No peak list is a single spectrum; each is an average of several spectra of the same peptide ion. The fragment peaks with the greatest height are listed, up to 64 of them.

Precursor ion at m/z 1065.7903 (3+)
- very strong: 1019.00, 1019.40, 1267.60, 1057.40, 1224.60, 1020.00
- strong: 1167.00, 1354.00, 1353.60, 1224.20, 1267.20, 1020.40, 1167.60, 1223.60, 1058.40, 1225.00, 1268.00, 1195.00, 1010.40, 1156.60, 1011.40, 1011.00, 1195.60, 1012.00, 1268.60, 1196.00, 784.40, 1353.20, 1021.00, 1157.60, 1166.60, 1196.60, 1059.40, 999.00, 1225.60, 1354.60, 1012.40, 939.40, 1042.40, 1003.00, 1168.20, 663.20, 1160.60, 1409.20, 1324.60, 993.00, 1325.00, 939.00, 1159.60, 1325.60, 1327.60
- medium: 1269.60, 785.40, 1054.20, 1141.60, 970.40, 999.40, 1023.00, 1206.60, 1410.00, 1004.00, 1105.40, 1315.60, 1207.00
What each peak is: {"784.40": "y7", "970.40": "y8 +W", "1057.40": "y9 +S", "1156.60": "y10 +V", "939.00": "y17 2+", "1019.00": "y18 2+ +C[+57.0215]", "1167.00": "y21 2+ +PVV", "1195.00": "y22 2+ +G", "1223.60": "y23 2+ +G", "1267.20": "y24 2+ +S", "1324.60": "y25 2+ +D", "1353.60": "y26 2+ +G", "663.20": "b6", "1159.60": "b12", "1206.60": "b23 2+", "1042.40": "b11-H2O", "785.40": "y7 M+1", "1058.40": "y9 M+1", "1157.60": "y10 M+1"}
Ranking:
1. DSC[+57.0215]QGDSGGPVVC[+57.0215]NGELHGIVSWGYGC[+57.0215]AEK (0.90)
Modified residues: carbamidomethylation on C3, carbamidomethylation on C13 and carbamidomethylation on C27; Intensity explained: 33%; Order not shown by the fragments: D1-Q4, P10-V12, N14-I20, G24-K30

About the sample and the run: Sample species: Danio rerio. Fragmentation used: CID. Fragments were measured at unit resolution, so match them within 0.5 m/z.